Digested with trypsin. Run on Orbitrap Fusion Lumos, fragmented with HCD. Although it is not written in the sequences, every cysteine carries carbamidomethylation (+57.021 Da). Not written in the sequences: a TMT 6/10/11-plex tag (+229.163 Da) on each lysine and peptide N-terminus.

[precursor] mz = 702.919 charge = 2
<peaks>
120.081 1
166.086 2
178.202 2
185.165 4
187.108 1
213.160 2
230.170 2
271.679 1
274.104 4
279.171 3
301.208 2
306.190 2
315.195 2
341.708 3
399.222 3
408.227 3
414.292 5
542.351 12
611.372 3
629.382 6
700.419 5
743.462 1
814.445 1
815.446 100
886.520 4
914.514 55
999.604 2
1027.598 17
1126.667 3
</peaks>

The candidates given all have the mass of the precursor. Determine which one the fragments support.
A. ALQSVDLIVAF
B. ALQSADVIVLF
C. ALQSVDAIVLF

B. Looking at matched b and y ions, we get 5 for A, 11 for B and 9 for C.

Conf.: confident, 99%
Ion assignments:
y1 166.086
y2 279.171
b1 301.208
b2 414.292
b3 542.351
b4 629.382
b5 700.419
b6 815.446
b7 914.514
b8 1027.598
b9 1126.667
b4-18 611.372
a7 886.520
a8 999.604
int. VI-28 185.165
int. VI 213.160
int. SAD 274.104
int. ADVI 399.222
imm F 120.081
whole tag 230.170